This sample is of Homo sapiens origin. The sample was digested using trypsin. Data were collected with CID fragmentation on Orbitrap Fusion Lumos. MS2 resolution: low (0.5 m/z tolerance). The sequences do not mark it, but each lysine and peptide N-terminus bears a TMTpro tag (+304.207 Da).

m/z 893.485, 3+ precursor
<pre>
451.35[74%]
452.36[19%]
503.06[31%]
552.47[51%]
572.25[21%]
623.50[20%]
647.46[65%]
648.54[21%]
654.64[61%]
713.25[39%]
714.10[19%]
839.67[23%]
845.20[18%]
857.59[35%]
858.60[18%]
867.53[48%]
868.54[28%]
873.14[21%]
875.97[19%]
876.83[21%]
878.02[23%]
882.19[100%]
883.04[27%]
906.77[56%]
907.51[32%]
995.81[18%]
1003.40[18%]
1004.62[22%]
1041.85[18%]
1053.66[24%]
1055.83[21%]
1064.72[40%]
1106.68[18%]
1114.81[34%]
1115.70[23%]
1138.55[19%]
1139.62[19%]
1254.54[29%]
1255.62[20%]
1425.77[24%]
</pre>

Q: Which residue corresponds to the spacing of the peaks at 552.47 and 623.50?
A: The distance between the peaks is 71.03, which fits the residue mass of alanine (A), 71.04.

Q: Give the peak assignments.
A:
451.35 → y1
452.36 → y1 M+1
503.06 → b7²⁺
552.47 → y2
623.50 → y3
647.46 → b4
648.54 → b4 M+1
654.64 → b10-H2O²⁺
713.25 → b11²⁺
839.67 → b6-H2O
857.59 → b6
858.60 → b6 M+1
867.53 → y5
868.54 → y5 M+1
906.77 → b14²⁺
1004.62 → b7
1053.66 → y6
1114.81 → b18²⁺
1254.54 → y8
1255.62 → y8 M+1

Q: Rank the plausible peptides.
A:
1. SAALPIFSSFVSNWDEATK - confident

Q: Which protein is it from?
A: Ribosomal L1 domain-containing protein 1 (RSL1D1, O76021), residues 258 to 276.

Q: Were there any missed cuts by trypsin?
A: Missed cleavages: none.

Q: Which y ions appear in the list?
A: y1, y2, y3, y5, y6 and y8.

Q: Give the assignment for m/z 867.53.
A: m/z 867.53 is due to y5, that is, the last 5 residues (DEATK), charge 1+.